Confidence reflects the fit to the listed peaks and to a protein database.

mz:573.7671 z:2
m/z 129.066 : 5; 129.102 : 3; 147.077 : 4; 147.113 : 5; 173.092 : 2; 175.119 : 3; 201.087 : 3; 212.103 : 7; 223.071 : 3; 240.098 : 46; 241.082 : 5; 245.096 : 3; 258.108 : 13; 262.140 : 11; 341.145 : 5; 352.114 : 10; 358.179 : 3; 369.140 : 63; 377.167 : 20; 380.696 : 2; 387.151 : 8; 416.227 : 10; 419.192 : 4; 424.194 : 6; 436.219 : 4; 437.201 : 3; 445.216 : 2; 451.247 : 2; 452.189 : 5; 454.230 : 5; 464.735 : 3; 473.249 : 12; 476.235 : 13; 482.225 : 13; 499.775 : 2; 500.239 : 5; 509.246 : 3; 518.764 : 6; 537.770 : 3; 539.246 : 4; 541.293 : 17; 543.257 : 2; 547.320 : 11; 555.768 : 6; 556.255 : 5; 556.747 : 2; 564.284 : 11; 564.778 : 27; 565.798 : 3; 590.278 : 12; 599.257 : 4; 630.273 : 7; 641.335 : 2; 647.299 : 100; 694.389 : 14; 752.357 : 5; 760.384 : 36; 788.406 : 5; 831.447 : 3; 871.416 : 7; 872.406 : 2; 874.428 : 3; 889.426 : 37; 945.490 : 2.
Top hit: EQELGNVDDK
P(correct): 0.99
Modifications: none
Precursor mass error: -0.3 ppm
Residues whose order the peaks leave open: none
What each peak is:
m/z 129.066 : 5 n/a; 129.102 : 3 y1-H2O+; 147.077 : 4 n/a; 147.113 : 5 y1+; 173.092 : 2 n/a; 175.119 : 3 n/a; 201.087 : 3 n/a; 212.103 : 7 n/a; 223.071 : 3 n/a; 240.098 : 46 b2-H2O+; 241.082 : 5 b2-NH3+; 245.096 : 3 n/a; 258.108 : 13 b2+; 262.140 : 11 y2+; 341.145 : 5 n/a; 352.114 : 10 n/a; 358.179 : 3 n/a; 369.140 : 63 b3-H2O+; 377.167 : 20 y3+; 380.696 : 2 y7++; 387.151 : 8 b3+; 416.227 : 10 n/a; 419.192 : 4 n/a; 424.194 : 6 n/a; 436.219 : 4 n/a; 437.201 : 3 n/a; 445.216 : 2 y8++; 451.247 : 2 n/a; 452.189 : 5 n/a; 454.230 : 5 n/a; 464.735 : 3 n/a; 473.249 : 12 n/a; 476.235 : 13 y4+; 482.225 : 13 b4-H2O+; 499.775 : 2 n/a; 500.239 : 5 b4+; 509.246 : 3 y9++; 518.764 : 6 n/a; 537.770 : 3 n/a; 539.246 : 4 b5-H2O+; 541.293 : 17 n/a; 543.257 : 2 n/a; 547.320 : 11 n/a; 555.768 : 6 n/a; 556.255 : 5 n/a; 556.747 : 2 n/a; 564.284 : 11 n/a; 564.778 : 27 n/a; 565.798 : 3 n/a; 590.278 : 12 y5+; 599.257 : 4 n/a; 630.273 : 7 y6-NH3+; 641.335 : 2 n/a; 647.299 : 100 y6+; 694.389 : 14 n/a; 752.357 : 5 b7-H2O+; 760.384 : 36 y7+; 788.406 : 5 n/a; 831.447 : 3 n/a; 871.416 : 7 y8-H2O+; 872.406 : 2 y8-NH3+; 874.428 : 3 n/a; 889.426 : 37 y8+; 945.490 : 2 n/a.

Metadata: Sample details: run type: standard. Fragmented using HCD. Sample: chemically synthesised peptides.